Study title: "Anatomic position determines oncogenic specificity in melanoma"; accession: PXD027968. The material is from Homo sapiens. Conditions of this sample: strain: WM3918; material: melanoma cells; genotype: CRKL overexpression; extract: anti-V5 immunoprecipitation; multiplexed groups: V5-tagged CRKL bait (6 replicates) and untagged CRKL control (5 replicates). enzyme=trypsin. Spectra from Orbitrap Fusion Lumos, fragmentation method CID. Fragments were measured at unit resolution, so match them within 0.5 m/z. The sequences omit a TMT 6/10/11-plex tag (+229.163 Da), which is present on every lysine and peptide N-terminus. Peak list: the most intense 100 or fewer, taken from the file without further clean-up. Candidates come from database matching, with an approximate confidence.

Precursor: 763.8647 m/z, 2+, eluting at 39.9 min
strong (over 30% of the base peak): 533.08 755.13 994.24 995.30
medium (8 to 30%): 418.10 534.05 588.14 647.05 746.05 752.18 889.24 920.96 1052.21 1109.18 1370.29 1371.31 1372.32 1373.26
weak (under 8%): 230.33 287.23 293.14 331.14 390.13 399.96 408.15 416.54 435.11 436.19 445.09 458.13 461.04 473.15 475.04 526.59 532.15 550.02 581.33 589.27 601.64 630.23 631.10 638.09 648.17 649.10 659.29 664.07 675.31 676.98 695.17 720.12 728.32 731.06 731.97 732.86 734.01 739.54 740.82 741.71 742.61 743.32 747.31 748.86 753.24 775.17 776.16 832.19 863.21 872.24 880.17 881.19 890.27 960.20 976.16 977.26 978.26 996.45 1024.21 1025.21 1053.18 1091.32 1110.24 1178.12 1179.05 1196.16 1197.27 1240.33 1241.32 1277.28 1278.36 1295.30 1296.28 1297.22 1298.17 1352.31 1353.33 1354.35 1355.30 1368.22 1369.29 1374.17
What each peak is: b3 (533.08); y10 (994.24); precursor-H2O^2 (755.13); y10 13C (995.30); b7 (889.24); b3 13C (534.05); y8 (752.18); b8 (1052.21); b9 or y11 (1109.18); y4 or b2 (418.10); b4 (647.05); y10-NH3 (977.26); b5 (775.17); b12 (1352.31); b11 (1295.30); b6 (832.19); b10 (1196.16); y5 (475.04); b12 13C (1353.33); a2 (390.13); y9 (880.17); b7 13C (890.27); y6 (638.09); b10 13C (1197.27); y7 (695.17); b8 13C (1053.18); a8 (1024.21); y12 (1240.33); b7-NH3 (872.24); y9-NH3 (863.21); b4 13C (648.17); y10-NH3 13C (978.26); y8 13C (753.24); y9 13C (881.19); b11 13C (1296.28); b5 13C (776.16); y12 13C (1241.32)
Sequence: GMDNQGGYGSVGR (confidence 0.99)
Formula: C59[13C]4H100N19[15N]O22S | Intensity explained: 65% | Cleavages seen: 10 of 12 | Source protein: Heterogeneous nuclear ribonucleoprotein H3 (HNRNPH3, P31942) | Protein positions: 289-301